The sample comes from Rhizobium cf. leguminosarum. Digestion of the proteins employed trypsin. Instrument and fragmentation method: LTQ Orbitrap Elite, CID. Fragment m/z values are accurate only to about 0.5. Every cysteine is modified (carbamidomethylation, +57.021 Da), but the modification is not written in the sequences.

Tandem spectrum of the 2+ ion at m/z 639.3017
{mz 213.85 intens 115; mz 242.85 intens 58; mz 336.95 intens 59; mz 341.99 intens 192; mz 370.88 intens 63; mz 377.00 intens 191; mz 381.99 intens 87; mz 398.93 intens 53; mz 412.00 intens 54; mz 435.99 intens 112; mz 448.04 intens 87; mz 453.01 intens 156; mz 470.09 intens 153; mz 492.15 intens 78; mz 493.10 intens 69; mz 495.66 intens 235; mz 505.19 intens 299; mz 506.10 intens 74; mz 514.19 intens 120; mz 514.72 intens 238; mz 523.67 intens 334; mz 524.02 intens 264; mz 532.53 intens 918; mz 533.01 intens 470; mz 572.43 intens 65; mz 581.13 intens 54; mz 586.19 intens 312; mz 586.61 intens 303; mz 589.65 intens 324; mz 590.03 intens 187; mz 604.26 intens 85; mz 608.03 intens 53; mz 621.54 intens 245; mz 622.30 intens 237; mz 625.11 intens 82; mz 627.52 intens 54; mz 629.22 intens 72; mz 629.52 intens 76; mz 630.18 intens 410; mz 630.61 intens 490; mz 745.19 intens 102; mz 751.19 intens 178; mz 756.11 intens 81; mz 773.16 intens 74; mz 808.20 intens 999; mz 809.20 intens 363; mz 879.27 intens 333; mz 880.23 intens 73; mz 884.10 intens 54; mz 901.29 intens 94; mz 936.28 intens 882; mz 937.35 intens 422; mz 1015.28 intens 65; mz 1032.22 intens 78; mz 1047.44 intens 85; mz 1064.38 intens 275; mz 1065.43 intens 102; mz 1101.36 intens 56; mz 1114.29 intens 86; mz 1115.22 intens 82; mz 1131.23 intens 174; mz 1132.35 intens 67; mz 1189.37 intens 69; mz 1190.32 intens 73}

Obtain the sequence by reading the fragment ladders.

Precursor m/z 639.3017 at 2+ works out to 1276.589 Da neutral mass.

Starting from water plus a proton (19.018), the y series reads from the C-terminus:
y 377.00: +357.98 = an unresolved gap
y 448.04: +71.04 = A
y 505.19: +57.15 = G
y 751.19: +246.00 = a gap consistent with D + M, or F + V, or M(+15.99) + V
y 808.20: +57.01 = G
y 879.27: +71.07 = A
y 936.28: +57.01 = G
y 1064.38: +128.10 = K/Q
From: last y ion; to: whole peptide (MH+); difference: 213.22 = a gap consistent with G + R, or N + V

b ions read from the N-terminal end; the starting point is a proton (1.007):
b2 213.85: +212.84 = a gap consistent with G + R, or N + V
b3 341.99: +128.14 = K/Q
b4 398.93: +56.94 = G
b5 470.09: +71.16 = A
b 773.16: +303.07 = a gap consistent with F + R, or M(+15.99) + R
b 901.29: +128.13 = a gap consistent with K/Q, or A + G
b 1032.22: +130.93 = M
b 1131.23: +99.01 = V
Spacing between the final b ion and MH+ minus water: 128.36 = K/Q

Result: (212.84 Da)(K/Q)GAG(246.00 Da)GAMV(K/Q), incomplete where a mass is shown.

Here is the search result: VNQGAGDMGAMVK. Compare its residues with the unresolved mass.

212.84 Da is VN, whose residues add up to 213.111.
246.00 Da is DM, whose residues add up to 246.067.
Total: 1276.590 Da calculated, 1276.589 Da from the precursor.

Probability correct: 0.99
Peaks accounted for: y8 808.20; y11(2+) 532.53; y10 936.28; p-H2O(2+) 630.61; y10+i 937.35; y8+i 809.20; y9 879.27; y12(2+) 589.65; y5 505.19; y11 1064.38; b3 341.99; y3 377.00; y7 751.19; b12 1131.23; b5-NH3 453.01; b5 470.09; b2 213.85; y11+i 1065.43; a8 745.19; b10 901.29; y4 448.04; b4-NH3 381.99; b12-NH3 1114.29; b7-NH3 625.11; b8-NH3 756.11; b11 1032.22; y5+i 506.10; b8 773.16; y9+i 880.23; b12+i 1132.35; b11-NH3 1015.28; b10-NH3 884.10; b4 398.93